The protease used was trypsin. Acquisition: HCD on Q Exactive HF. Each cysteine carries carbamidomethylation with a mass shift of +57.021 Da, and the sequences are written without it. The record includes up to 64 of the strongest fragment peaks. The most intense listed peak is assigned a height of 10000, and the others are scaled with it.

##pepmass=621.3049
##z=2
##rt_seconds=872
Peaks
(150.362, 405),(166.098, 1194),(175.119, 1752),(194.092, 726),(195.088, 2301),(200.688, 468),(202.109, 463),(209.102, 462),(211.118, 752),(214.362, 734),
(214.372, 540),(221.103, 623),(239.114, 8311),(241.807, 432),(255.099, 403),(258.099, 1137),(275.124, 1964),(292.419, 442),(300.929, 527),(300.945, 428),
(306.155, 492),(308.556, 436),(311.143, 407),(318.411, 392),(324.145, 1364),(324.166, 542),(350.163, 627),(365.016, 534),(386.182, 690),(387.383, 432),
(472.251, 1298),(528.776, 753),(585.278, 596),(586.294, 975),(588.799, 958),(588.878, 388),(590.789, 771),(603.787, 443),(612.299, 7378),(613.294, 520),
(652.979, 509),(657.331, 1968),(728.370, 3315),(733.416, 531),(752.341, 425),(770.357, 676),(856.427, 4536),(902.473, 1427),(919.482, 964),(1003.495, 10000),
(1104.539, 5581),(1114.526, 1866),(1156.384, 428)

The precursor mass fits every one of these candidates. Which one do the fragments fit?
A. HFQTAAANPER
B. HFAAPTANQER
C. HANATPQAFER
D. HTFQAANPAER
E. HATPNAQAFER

Answer: D, HTFQAANPAER.

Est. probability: 99%
Ion assignments:
y1+: 175.119
y4+: 472.251
y5+: 586.294
y6+: 657.331
y7+: 728.370
y8+: 856.427
y9+: 1003.495
y10+: 1104.539
b2+: 239.114
b3+: 386.182
b5+: 585.278
b7+: 770.357
b2-H2O+: 221.103
b7-H2O+: 752.341
a2+: 211.118
p-H2O++: 612.299